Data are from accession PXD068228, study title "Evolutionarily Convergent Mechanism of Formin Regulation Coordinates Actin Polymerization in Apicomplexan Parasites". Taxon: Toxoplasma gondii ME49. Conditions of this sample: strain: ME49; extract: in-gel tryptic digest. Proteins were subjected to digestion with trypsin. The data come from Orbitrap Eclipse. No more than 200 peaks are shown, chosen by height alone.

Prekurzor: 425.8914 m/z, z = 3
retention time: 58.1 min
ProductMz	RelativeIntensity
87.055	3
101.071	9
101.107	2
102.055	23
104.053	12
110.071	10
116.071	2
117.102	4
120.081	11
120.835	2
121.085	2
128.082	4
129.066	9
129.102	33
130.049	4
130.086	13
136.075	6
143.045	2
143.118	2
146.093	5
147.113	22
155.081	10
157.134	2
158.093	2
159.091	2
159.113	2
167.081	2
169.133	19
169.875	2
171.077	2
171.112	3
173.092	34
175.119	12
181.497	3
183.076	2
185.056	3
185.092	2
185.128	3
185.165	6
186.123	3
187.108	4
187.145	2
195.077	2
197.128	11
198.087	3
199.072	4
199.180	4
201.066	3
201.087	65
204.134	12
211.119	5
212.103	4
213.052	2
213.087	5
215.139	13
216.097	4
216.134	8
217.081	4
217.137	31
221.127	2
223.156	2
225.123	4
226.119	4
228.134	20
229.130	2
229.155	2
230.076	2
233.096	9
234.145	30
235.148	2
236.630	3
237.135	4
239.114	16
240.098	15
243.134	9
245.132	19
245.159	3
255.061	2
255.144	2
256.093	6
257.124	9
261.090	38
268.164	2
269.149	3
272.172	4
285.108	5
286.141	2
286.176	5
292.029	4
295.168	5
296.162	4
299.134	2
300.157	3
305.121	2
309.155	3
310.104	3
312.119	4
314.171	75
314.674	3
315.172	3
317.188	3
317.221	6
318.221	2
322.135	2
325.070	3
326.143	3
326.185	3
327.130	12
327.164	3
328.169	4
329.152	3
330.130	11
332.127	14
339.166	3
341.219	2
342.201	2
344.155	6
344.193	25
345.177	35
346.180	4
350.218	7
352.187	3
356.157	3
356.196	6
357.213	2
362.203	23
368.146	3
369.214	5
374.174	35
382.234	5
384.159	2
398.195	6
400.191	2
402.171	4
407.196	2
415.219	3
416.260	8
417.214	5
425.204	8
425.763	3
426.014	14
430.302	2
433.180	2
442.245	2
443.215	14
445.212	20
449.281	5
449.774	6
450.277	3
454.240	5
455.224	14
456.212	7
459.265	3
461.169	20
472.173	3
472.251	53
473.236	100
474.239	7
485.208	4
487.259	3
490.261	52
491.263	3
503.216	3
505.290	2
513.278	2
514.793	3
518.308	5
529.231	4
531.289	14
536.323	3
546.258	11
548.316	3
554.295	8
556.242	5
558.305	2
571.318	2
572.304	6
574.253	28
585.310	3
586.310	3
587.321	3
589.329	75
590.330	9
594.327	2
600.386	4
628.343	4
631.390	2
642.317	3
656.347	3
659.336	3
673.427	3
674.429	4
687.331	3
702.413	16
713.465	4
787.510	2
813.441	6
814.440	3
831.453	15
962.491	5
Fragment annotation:
147.113	y1 +K
234.145	y2 +S
362.203	y3 +Q
490.261	y4 +Q
589.329	y5 +V
295.168	y5^2
702.413	y6 +I
831.453	y7 +E
962.491	y8 +M
201.087	b2 +AE
314.171	b3 +I
445.212	b4 +M
574.253	b5 +E
687.331	b6 +I
129.102	y1-18
130.086	y1-17
216.134	y2-18
344.193	y3-18
345.177	y3-17
472.251	y4-18
473.236	y4-17
236.630	y4-18^2
571.318	y5-18
572.304	y5-17
813.441	y7-18
183.076	b2-18
296.162	b3-18
556.242	b5-18
173.092	a2
286.176	a3
417.214	a4
546.258	a5
198.087	internal QS-18
215.139	internal EI-28
216.097	internal QS
217.137	internal IM-28
225.123	internal EI-18
228.134	internal VQ
229.130	internal QQ-28
233.096	internal ME-28
243.134	internal EI
245.132	internal IM
257.124	internal QQ
261.090	internal ME
326.143	internal QQS-18
341.219	internal IVQ
342.201	internal EIV
344.155	internal QQS
356.196	internal VQQ
374.174	internal EIM
487.259	internal IMEI
503.216	internal EIME
101.071	imm Q
101.107	imm K
102.055	imm E
104.053	imm M
235.148	y2 isotope
315.172	b3 isotope
346.180	y3-17 isotope
474.239	y4-17 isotope
491.263	y4 isotope
590.330	y5 isotope
814.440	y7-18 isotope
Call: AEIMEIVQQSK
Reliability: firm
Calculated monoisotopic mass: 1274.6540 Da | Intensity explained: 63% | Bond coverage: 9 of 10 | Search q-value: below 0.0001 | Taxon: Toxoplasma gondii | Residues the ladder does not order: A1-E2
Likely co-fragmented peptide: IVHVSLPDVAAR [z=3] - y1 175.119, b3 350.218, y4 416.260, y5 531.289, y6 628.343